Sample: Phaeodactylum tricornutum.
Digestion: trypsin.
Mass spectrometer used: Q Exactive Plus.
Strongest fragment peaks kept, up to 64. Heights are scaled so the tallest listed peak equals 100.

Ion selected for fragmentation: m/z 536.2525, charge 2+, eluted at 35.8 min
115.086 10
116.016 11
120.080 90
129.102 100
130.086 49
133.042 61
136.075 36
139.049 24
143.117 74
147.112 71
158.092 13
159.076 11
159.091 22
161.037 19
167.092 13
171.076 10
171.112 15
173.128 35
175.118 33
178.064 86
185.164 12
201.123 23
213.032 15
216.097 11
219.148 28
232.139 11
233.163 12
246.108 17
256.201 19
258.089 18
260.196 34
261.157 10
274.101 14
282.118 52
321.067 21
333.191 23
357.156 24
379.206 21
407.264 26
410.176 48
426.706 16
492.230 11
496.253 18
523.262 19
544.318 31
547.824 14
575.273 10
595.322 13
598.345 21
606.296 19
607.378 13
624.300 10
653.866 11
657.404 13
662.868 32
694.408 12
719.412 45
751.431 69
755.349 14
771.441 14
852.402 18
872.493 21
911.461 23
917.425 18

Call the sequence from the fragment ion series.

For the precursor at m/z 536.2525 in charge state 2+, the neutral mass is 1070.490 Da.

We read the y series from the C-terminus, starting from water plus a proton (19.018):
y1 147.112: +128.094 = K
y2 260.196: +113.084 = L/I
y3 407.264: +147.068 = F
y5 607.378: +200.114 = a gap that may be L/I + S, or T + V (this step gives no order)
y6 694.408: +87.030 = S
y7 751.431: +57.023 = G
y8 911.461: +160.030 = C(+57.02)
Last y ion to whole peptide (MH+): 160.04 = C(+57.02)

The steps fix C(cam)C(cam)GS<gap 200.114>FLK, where a mass stands for residues that they leave open. Mass does not tell L from I, so L stands for either.

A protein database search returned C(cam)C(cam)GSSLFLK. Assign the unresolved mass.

200.114: SL, 200.116 by calculation
Calculated mass 1070.489 Da; observed 1070.490 Da.

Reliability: 0.99
Peak identities: 120.080 immonium F; 129.102 y1-H2O; 130.086 y1-NH3; 133.042 a1; 147.112 y1; 260.196 y2; 321.067 b2; 407.264 y3; 607.378 y5; 694.408 y6; 751.431 y7; 911.461 y8